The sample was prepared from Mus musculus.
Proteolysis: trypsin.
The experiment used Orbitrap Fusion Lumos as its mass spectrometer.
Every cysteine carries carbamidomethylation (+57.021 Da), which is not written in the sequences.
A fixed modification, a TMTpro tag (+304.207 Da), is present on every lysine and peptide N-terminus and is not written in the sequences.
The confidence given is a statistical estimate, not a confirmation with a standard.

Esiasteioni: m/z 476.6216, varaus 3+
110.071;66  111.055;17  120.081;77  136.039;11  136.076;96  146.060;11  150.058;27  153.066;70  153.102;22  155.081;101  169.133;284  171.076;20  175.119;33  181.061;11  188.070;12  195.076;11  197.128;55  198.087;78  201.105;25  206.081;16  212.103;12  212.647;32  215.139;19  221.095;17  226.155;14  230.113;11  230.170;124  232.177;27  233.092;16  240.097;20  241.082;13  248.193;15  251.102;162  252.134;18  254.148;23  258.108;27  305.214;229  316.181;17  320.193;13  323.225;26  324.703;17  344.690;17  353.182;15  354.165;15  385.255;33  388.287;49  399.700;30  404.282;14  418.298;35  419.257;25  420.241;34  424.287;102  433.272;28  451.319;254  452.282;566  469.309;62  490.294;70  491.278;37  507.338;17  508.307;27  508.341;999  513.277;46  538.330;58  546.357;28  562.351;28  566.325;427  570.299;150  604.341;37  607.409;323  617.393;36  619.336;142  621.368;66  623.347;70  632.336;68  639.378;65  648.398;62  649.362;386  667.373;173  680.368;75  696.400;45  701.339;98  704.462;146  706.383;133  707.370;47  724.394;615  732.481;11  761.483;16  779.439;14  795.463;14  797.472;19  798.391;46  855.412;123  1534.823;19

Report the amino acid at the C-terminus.
Residue: lysine (K).

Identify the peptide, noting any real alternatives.
FNTGPVGK, probability 0.99

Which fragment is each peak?
imm(F) at 120.08, int GP at 155.08, int PV-CO at 169.13, int PV at 197.13, int GPV at 254.15, intact tag at 305.21, a1 at 424.29, y1 at 451.32, b1 at 452.28, y2 at 508.34, a2 at 538.33, b2 at 566.33, y3 at 607.41, a3 at 639.38, b3-H2O at 649.36, b3 at 667.37, a4 at 696.40, y4 at 704.46, b4-H2O at 706.38, b4-NH3 at 707.37, b4 at 724.39, y5 at 761.48

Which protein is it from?
Pre-mRNA-processing-splicing factor 8 (Prpf8, Q99PV0), residues 616 to 623.

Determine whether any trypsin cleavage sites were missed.
No.